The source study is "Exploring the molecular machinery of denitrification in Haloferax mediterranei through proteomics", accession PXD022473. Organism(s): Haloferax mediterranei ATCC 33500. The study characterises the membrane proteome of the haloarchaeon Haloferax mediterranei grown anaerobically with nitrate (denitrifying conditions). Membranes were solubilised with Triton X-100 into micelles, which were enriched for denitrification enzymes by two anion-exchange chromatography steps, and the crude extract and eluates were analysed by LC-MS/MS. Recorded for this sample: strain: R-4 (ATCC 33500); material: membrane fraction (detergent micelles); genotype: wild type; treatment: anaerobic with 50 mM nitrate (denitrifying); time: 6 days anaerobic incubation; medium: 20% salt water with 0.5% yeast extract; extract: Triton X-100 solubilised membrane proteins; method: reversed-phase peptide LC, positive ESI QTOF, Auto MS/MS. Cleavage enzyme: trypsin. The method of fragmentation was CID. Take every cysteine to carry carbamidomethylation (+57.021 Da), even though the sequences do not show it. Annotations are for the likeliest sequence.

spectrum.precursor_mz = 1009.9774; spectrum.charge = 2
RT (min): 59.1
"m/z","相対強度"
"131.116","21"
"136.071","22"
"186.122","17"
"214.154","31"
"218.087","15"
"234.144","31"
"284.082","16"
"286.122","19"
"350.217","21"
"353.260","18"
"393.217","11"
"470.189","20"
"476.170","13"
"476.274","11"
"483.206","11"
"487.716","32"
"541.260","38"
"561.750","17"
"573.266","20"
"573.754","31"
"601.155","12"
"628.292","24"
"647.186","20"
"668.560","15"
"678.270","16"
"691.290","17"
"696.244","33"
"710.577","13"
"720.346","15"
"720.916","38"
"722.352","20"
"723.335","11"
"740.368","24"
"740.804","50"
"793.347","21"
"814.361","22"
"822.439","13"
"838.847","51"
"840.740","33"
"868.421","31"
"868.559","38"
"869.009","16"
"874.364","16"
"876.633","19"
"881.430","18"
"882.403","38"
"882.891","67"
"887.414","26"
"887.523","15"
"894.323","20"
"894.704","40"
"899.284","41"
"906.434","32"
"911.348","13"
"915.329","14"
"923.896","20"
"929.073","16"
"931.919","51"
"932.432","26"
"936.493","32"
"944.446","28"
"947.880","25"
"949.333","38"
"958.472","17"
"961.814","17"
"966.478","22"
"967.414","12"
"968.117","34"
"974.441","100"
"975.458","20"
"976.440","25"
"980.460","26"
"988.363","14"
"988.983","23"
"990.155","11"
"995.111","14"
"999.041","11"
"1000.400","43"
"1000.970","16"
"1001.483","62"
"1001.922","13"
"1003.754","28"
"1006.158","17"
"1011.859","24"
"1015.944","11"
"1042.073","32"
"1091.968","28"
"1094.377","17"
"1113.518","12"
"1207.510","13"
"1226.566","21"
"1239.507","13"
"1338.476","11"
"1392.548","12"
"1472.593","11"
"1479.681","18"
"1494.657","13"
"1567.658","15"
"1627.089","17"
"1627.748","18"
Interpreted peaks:
234.144,y2
541.260,y5
814.361,y8
1000.400,y10
1113.518,y11
1226.566,y12
882.403,y17(2+)
931.919,y18(2+)
393.217,b3
793.347,b7
906.434,b8
1494.657,y15-17
1000.970,precursor-18(2+)
Best match: (carb)-LVHDNGNIIADSGEGYSSK 35%
Neutral mass: 2017.940 Da